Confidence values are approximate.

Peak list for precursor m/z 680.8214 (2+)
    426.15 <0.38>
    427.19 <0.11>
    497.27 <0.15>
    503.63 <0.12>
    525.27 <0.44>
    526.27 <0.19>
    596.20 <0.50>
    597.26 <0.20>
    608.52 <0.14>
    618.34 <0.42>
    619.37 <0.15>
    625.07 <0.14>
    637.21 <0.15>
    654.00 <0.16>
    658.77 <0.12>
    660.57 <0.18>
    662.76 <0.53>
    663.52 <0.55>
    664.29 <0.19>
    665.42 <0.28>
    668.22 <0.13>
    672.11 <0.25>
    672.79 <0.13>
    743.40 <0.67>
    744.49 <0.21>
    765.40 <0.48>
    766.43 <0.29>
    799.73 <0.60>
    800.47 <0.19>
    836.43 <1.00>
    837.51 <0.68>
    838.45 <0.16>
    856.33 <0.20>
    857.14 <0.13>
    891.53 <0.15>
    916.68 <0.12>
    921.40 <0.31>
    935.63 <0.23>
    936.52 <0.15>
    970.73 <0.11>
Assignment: [-17.0265]-QGGEAVAFDQIDK [firm, 99%]
Error: -1.8 ppm
Share of listed intensity explained: 58%
Cleavages seen: 4 of 12
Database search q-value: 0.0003
Protein match: Elongation factor Tu (tuf, A0A1M5ZS90)
Protein positions: 40-52
Taxon: Butyrivibrio fibrisolvens
Order taken from the database: Q1-A5, D9-K13
Peaks accounted for:
- 836.43: y7
- 837.51: y7 M+1
- 743.40: b8
- 596.20: b7
- 765.40: y6
- 525.27: b6
- 618.34: y5
- 426.15: b5
- 766.43: y6 M+1
- 672.11: parent-H2O^2
- 935.63: y8
- 744.49: b8 M+1
- 597.26: b7 M+1
- 526.27: b6 M+1
- 497.27: a6
- 936.52: y8 M+1
- 619.37: y5 M+1
- 427.19: b5 M+1

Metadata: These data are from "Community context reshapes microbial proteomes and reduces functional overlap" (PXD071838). Pellets sonicated, supernatant proteins enriched with StrataClean beads; SDS-PAGE lanes cut and in-gel digested (pairwise pellets: S-Trap plus basic pH RP fractionation). C18 nanoLC 100 min gradient, CID on LTQ Orbitrap, Orbitrap Velos Pro or Orbitrap Elite. Proteolysis: trypsin. How were the ions fragmented? By CID. Fragment masses are of low resolution, good to about 0.5 m/z.